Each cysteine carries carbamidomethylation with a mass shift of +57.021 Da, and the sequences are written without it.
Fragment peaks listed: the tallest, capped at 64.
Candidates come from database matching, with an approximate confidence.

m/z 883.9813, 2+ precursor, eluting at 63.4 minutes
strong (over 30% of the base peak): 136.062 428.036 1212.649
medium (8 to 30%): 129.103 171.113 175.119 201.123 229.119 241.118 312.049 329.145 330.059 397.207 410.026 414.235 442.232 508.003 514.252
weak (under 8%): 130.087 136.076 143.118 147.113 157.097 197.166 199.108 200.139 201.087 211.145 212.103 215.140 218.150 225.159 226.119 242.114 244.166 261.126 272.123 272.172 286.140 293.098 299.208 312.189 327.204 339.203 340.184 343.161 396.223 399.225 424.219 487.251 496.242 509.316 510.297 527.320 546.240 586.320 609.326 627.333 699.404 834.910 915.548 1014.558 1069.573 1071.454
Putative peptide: DGVGLLPTSLDIVENPK - almost certain, 99%
PTMs: none
Intensity explained: 22%
Bonds covered: 9 of 16
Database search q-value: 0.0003
Neutral mass: 1765.948 Da
Ions assigned:
129.103,y1-H2O
130.087,y1-NH3
147.113,y1
244.166,y2
272.123,b3
329.145,b4
414.235,a5
424.219,b5-H2O
442.232,b5
487.251,y4
586.320,y5
699.404,y6
1212.649,y11

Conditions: Protein digestion was performed with trypsin.